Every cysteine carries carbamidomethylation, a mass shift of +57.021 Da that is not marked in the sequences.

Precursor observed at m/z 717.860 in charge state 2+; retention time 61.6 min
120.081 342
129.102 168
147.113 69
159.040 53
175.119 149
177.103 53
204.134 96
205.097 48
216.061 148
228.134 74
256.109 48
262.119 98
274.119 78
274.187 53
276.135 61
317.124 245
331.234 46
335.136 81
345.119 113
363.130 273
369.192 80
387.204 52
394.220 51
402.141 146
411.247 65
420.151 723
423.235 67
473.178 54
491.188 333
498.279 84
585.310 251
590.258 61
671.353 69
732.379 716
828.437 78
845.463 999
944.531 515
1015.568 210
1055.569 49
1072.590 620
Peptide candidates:
* (carb)-DGFGAVLFSSHVR, 99%
Elemental formula: C64H95N19O19 | Calculated monoisotopic mass: 1433.7052 Da | Explained intensity: 87% | Cleavages seen: 12 of 12 | Protein match: Unconventional myosin-Ig (MYO1G, B0I1T2) | Residues: 864-876 | Organism: Homo sapiens | Neutral mass: 1433.705 Da | Residues whose order the peaks leave open: none
Fragment annotation:
m/z 175.119: y1+ +R
m/z 274.187: y2+ +V
m/z 411.247: y3+ +H
m/z 498.279: y4+ +S
m/z 585.310: y5+ +S
m/z 732.379: y6+ +F
m/z 845.463: y7+ +L
m/z 423.235: y7++
m/z 944.531: y8+ +V
m/z 1015.568: y9+ +A
m/z 1072.590: y10+ +G
m/z 159.040: b1+ +(carb)-D
m/z 216.061: b2+ +G
m/z 363.130: b3+ +F
m/z 420.151: b4+ +G
m/z 491.188: b5+ +A
m/z 590.258: b6+ +V
m/z 394.220: y3-NH3+
m/z 828.437: y7-NH3+
m/z 1055.569: y10-NH3+
m/z 345.119: b3-H2O+
m/z 402.141: b4-H2O+
m/z 473.178: b5-H2O+
m/z 335.136: a3+
m/z 177.103: GF-CO internal
m/z 205.097: GF internal
m/z 228.134: GAV internal
m/z 262.119: GFG internal
m/z 276.135: FGA internal
m/z 120.081: imm F

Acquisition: Sample origin: Homo sapiens. The sample: clinical group: histologically normal; time: adult; material: CD4+ T cells; extract: basic reversed-phase peptide fractionation; method: basic reversed-phase fractionation, LTQ Orbitrap Elite; fraction: 14. Protein digestion was performed with trypsin. These are HCD spectra.